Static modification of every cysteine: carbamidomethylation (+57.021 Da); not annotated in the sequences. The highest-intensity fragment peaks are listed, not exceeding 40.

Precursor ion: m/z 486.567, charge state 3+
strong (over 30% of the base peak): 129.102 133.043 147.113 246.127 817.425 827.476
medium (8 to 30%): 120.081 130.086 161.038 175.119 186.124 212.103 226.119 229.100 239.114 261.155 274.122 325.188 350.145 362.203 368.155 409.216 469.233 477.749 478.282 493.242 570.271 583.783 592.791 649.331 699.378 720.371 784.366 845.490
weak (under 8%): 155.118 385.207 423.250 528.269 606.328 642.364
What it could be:
1) CLETHPNLMTNK (confidence 99%)
Molecular formula: C60H100N18O20S2 | Bond coverage: 11 of 11 | Protein match: Protein Z, vitamin K-dependent plasma glycoprotein a (proza, A0A8C4GXA1) | Location: 348-359 | Organism: Dicentrarchus labrax | Measured neutral mass: 1456.679 Da
Assigned peaks: y1-H2O = 129.102; a2 = 246.127; y7 = 817.425; y1 = 147.113; a1 = 133.043; y1-NH3 = 130.086; y10-H2O 2+ = 583.783; y7 2+ = 409.216; y8 2+ = 477.749; y10 2+ = 592.791; y3 = 362.203; int TH = 239.114; int PN = 212.103; y6 = 720.371; int ETH-H2O = 350.145; y2 = 261.155; y4 = 493.242; b2 = 274.122; y11 2+ = 649.331; int ETH = 368.155; y8-NH3 2+ = 469.233; int PNL = 325.188; y9 2+ = 528.269; y5 = 606.328

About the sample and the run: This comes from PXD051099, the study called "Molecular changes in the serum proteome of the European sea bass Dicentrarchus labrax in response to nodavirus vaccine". Taxon: Dicentrarchus labrax. Sample details: material: blood serum. The peptides come from proteins digested with trypsin. The instrument in this experiment was Orbitrap Exploris 480.